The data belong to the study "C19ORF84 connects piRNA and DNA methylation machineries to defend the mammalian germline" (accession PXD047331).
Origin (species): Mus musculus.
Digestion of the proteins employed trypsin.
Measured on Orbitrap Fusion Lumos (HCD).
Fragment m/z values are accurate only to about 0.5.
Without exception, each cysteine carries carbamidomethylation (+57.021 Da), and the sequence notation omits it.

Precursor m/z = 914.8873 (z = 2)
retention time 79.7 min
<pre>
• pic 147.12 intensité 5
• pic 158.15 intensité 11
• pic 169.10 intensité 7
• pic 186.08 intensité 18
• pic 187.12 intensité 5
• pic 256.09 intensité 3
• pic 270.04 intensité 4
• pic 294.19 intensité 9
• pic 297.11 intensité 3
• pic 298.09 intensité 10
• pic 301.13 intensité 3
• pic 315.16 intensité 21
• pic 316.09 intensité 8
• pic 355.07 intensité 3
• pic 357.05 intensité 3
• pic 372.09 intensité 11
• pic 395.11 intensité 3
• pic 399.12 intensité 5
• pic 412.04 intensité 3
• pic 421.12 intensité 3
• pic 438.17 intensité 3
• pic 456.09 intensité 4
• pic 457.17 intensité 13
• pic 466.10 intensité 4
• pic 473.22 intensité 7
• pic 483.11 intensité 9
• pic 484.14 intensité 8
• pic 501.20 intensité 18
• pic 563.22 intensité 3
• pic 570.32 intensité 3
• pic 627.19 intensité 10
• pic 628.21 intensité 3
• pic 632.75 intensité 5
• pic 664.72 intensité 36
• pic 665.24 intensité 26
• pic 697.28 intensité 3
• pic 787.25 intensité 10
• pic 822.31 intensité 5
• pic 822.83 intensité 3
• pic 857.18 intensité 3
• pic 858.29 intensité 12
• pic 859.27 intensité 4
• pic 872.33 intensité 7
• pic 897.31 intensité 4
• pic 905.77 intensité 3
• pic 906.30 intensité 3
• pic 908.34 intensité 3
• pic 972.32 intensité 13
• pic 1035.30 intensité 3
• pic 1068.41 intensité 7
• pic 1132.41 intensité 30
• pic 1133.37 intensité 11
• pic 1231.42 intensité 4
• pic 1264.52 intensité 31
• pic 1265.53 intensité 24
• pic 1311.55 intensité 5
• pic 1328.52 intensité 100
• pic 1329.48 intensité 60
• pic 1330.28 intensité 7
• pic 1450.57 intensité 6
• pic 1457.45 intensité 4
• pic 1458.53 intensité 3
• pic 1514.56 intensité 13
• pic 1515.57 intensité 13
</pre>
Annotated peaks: {"147.12": "y1 +K", "294.19": "y2 +M[Oxidation]", "457.17": "y3 +Y", "570.32": "y4 +L", "627.19": "y5 +G", "787.25": "y6 +C", "858.29": "y7 +A", "972.32": "y8 +N", "1132.41": "y9 +C", "1328.52": "y11 +PV", "664.72": "y11(2+)", "1457.45": "y12 +E", "1514.56": "y13 +G", "822.31": "y14(2+) +E", "186.08": "b2 +NA", "315.16": "b3 +E", "372.09": "b4 +G", "501.20": "b5 +E", "697.28": "b7 +PV", "857.18": "b8 +C", "1311.55": "y11-NH3", "169.10": "b2-NH3", "297.11": "b3-H2O", "298.09": "b3-NH3", "355.07": "b4-NH3", "483.11": "b5-H2O", "158.15": "a2", "473.22": "a5", "628.21": "y5 iso1", "859.27": "y7 iso1", "1133.37": "y9 iso1", "1329.48": "y11 iso1", "1458.53": "y12 iso1", "1515.57": "y13 iso1"}
Possible peptides:
1. NAEGEPVCNACGLYM[Oxidation]K | 0.99
Mods: oxidation on M15
Elemental formula: C74H117N21O27S3
Mass error: +0.6 ppm
Bond coverage: 13 of 15
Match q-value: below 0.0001
Precursor neutral mass: 1827.760 Da
Order not fixed by the main ion series: N1-A2, P6-V7